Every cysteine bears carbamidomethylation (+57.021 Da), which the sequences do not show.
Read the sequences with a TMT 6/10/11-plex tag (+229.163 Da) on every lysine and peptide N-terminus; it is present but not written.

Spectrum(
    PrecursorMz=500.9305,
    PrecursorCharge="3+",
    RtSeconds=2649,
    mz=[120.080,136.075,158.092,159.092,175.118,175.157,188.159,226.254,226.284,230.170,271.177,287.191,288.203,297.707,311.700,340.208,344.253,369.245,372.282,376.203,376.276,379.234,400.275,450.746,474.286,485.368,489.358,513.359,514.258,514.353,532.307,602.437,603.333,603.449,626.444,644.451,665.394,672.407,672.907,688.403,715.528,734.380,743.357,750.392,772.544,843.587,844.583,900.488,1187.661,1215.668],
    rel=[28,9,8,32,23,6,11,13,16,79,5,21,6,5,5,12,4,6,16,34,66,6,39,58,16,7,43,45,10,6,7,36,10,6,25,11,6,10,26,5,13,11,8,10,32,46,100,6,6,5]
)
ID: RYSDFEWLR (prob. 0.99)
Formula: C67[13C]4H102N17[15N]O18
Calculated mass: 1499.7724 Da
Mass error: -1.8 ppm
Matched intensity: 29%
Cleavages seen: 5 of 8
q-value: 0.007
Protein: Sorting nexin-3 (SNX3, O60493)
Location: 70-78
Measured neutral mass: 1499.770 Da
Explained peaks:
120.080  imm. F
136.075  imm. Y
158.092  y1-NH3
159.092  imm. W
175.118  y1
230.170  intact tag
271.177  y2-NH3
288.203  y2
376.203  b4 2+
474.286  y3
514.258  b6 2+
532.307  b2-NH3
603.333  y4
734.380  b4-NH3
750.392  y5

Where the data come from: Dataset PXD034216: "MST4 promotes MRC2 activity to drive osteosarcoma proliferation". The material is from Homo sapiens. Sample conditions: strain: SaOS-2; material: osteosarcoma cells; tmt mix: MST4 overexpression and empty vector control, three replicates each. Digestion was done with trypsin. These are HCD spectra acquired on Orbitrap Fusion.